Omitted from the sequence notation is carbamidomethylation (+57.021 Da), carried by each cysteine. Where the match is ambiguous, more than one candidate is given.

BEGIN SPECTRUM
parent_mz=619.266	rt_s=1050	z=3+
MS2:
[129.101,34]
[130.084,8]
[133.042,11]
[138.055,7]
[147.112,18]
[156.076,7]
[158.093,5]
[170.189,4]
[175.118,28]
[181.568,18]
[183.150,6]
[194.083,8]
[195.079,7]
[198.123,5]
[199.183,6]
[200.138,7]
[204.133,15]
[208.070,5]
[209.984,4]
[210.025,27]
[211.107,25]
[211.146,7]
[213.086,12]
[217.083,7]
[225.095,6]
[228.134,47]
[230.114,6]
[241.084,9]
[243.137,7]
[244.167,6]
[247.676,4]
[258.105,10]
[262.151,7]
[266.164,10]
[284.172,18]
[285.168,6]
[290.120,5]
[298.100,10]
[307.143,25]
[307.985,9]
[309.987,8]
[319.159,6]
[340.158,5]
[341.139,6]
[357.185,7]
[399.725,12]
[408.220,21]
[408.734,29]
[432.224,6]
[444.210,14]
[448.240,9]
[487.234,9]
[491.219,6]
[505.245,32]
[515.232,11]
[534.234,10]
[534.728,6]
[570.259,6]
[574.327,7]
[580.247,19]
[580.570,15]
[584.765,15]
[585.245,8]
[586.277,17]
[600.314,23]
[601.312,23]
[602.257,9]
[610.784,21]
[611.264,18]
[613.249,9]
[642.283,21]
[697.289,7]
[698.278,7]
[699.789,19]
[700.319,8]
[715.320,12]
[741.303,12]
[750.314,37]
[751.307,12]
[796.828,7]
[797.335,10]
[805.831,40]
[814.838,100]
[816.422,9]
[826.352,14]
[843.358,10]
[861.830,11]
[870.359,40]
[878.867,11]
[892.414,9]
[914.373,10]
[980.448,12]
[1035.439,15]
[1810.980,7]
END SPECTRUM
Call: VQETDDTSHQEAACHK (very strong, 99%)
Formula: C73H114N24O31S | Calculated mass: 1854.7803 Da | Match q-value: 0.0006 | Protein match: Alpha-1-antiproteinase (SERPINA1, P34955) | Position in protein: 32-47 | Organism: Bos taurus | Stretches of unproven order: H9-Q10
Annotated peaks:
| m/z | ion |
|---|---|
| 129.101 | y1-H2O |
| 130.084 | y1-NH3 |
| 133.042 | imm(C(cam)) |
| 147.112 | y1 |
| 200.138 | a2 |
| 211.107 | b2-NH3 |
| 228.134 | b2 |
| 266.164 | y2-H2O |
| 284.172 | y2 |
| 444.210 | y3 |
| 515.232 | y4 |
| 534.234 | y9(2+) |
| 584.765 | y10(2+) |
| 586.277 | y5 |
| 642.283 | y11(2+) |
| 698.278 | b13-NH3(2+) |
| 699.789 | y12(2+) |
| 715.320 | y6 |
| 741.303 | y13-H2O(2+) |
| 750.314 | y13(2+) |
| 805.831 | y14-H2O(2+) |
| 814.838 | y14(2+) |
| 826.352 | y7-NH3 |
| 870.359 | y15-NH3(2+) |
| 878.867 | y15(2+) |
| 980.448 | y8 |

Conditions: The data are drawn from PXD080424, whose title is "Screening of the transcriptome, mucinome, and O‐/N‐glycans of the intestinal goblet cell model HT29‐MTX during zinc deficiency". The sample under study is from Homo sapiens. For digestion, trypsin was used. MS2 spectra: HCD, acquired on Orbitrap Eclipse.